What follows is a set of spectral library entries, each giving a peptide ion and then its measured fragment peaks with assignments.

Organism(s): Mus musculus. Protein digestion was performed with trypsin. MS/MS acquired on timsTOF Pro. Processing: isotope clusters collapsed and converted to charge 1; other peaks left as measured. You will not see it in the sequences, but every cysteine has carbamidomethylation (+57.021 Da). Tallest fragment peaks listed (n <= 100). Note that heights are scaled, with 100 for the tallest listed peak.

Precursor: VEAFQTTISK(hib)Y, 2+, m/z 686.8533
peak(201.146, 5)
peak(228.148, 5)
peak(229.118, 9) b2
peak(230.113, 7) QT internal
peak(267.090, 6)
peak(298.179, 5)
peak(300.155, 29) b3
peak(302.171, 11) SK(hib) internal
peak(308.141, 6)
peak(313.152, 5)
peak(318.171, 7)
peak(329.107, 6)
peak(345.220, 8)
peak(350.209, 7)
peak(367.231, 8)
peak(377.151, 6)
peak(378.200, 6) y2-H2O
peak(396.214, 74) y2
peak(414.166, 6)
peak(415.252, 8) ISK(hib) internal
peak(419.227, 6) a4
peak(439.287, 7)
peak(441.207, 6)
peak(447.222, 17) b4
peak(464.250, 6)
peak(480.241, 9)
peak(483.245, 84) y3
peak(487.268, 7)
peak(497.282, 7)
peak(512.269, 14)
peak(517.306, 7)
peak(532.264, 13)
peak(555.777, 8)
peak(566.805, 9)
peak(568.294, 9)
peak(575.280, 44) b5
peak(578.321, 7) y4-H2O
peak(583.740, 9)
peak(594.847, 7)
peak(596.329, 51) y4
peak(627.334, 10)
peak(642.238, 8)
peak(655.024, 8)
peak(659.300, 10) b6-NH3
peak(672.347, 9)
peak(676.325, 11) b6
peak(697.375, 11) y5
peak(698.378, 17)
peak(719.309, 9)
peak(741.364, 23)
peak(742.354, 9)
peak(749.387, 8)
peak(759.367, 43) b7-H2O
peak(761.391, 13)
peak(773.385, 11)
peak(774.377, 7)
peak(777.377, 23) b7
peak(798.422, 47) y6
peak(819.408, 13)
peak(828.388, 8)
peak(832.368, 7)
peak(845.446, 7)
peak(854.453, 8)
peak(856.457, 7)
peak(857.263, 8)
peak(872.449, 95) b8-H2O
peak(888.955, 7)
peak(889.404, 7)
peak(890.466, 100) b8
peak(895.410, 6)
peak(916.458, 6)
peak(936.501, 25)
peak(959.480, 41) b9-H2O
peak(961.473, 9)
peak(973.446, 7)
peak(973.511, 5)
peak(976.515, 14)
peak(983.604, 6)
peak(990.486, 15)
peak(994.526, 24)
peak(1027.508, 9)
peak(1038.542, 5)
peak(1045.543, 6)
peak(1052.594, 6)
peak(1094.574, 5)
peak(1102.571, 11)
peak(1103.444, 6)
peak(1104.596, 9)
peak(1127.492, 6)
peak(1148.562, 31)
peak(1173.627, 24)
peak(1191.621, 16) b10
peak(1261.632, 13)
peak(1336.669, 25)
peak(1355.692, 27)
peak(1371.745, 38)
peak(1373.663, 32)
peak(1659.859, 27)
peak(1772.957, 16)
peak(1853.990, 13)
Match confidence: very likely

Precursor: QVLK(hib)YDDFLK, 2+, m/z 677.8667
peak(228.134, 1) b2
peak(260.197, 1) y2
peak(310.175, 1)
peak(324.192, 4) b3-NH3
peak(341.217, 2) b3
peak(407.266, 3) y3
peak(423.267, 1)
peak(424.265, 2)
peak(427.293, 2) VLK(hib) internal
peak(499.757, 1)
peak(520.311, 2)
peak(523.296, 2)
peak(538.324, 10) b4-NH3
peak(581.316, 2)
peak(588.275, 1)
peak(618.282, 1)
peak(637.317, 12) y5
peak(637.391, 1)
peak(638.394, 2)
peak(639.397, 2)
peak(648.865, 1)
peak(662.398, 4)
peak(701.381, 1) b5-NH3
peak(718.413, 2) b5
peak(727.328, 2)
peak(736.464, 1)
peak(737.461, 7)
peak(755.321, 2)
peak(800.383, 52) y6
peak(815.427, 3) b6-H2O
peak(849.544, 1)
peak(850.545, 5)
peak(868.411, 2)
peak(930.452, 3) b7-H2O
peak(931.460, 3) b7-H2O isotope
peak(933.470, 1)
peak(1010.574, 5)
peak(1014.514, 24) y7
peak(1044.557, 1)
peak(1067.541, 1)
peak(1078.528, 2)
peak(1108.689, 5)
peak(1109.584, 4) y8-H2O
peak(1111.696, 1)
peak(1127.599, 52) y8
peak(1183.622, 12)
peak(1190.605, 1) b9-H2O
peak(1208.614, 1) b9
peak(1226.670, 3) y9
peak(1251.672, 1)
peak(1318.698, 6)
peak(1336.715, 97)
peak(1354.730, 100) p
Match confidence: very likely

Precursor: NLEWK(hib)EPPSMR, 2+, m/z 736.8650
peak(200.139, 1) a2
peak(228.134, 4) b2
peak(228.153, 1)
peak(357.176, 7) b3
peak(442.242, 1)
peak(466.747, 1)
peak(473.218, 2) y4-NH3
peak(490.239, 1) y4
peak(512.253, 4)
peak(514.220, 2)
peak(541.235, 1)
peak(543.256, 8) b4
peak(549.772, 2) y8-H2O^2+
peak(572.185, 1)
peak(587.296, 59) y5
peak(590.311, 1)
peak(602.296, 1)
peak(607.225, 2)
peak(614.297, 2) y9-H2O^2+
peak(624.801, 1)
peak(631.315, 1)
peak(641.288, 2) b10-NH3^2+
peak(645.307, 1)
peak(668.725, 1)
peak(680.345, 2)
peak(685.840, 3)
peak(716.339, 33) y6
peak(727.066, 1)
peak(729.397, 3) a5
peak(735.200, 2)
peak(740.361, 3) b5-NH3
peak(757.384, 13) b5
peak(796.938, 1)
peak(797.090, 1)
peak(797.323, 1)
peak(814.378, 1)
peak(822.912, 1)
peak(823.426, 1)
peak(839.894, 1)
peak(858.455, 2)
peak(868.420, 1) b6-H2O
peak(869.421, 4)
peak(886.432, 36) b6
peak(925.428, 1)
peak(930.473, 21) y7
peak(986.501, 1)
peak(1008.994, 1)
peak(1079.530, 1)
peak(1116.552, 30) y8
peak(1119.546, 2)
peak(1245.601, 13) y9
peak(1246.586, 3)
peak(1248.636, 2)
peak(1368.668, 5)
peak(1453.711, 3)
peak(1472.724, 100) p
peak(1755.955, 2)
Match confidence: very likely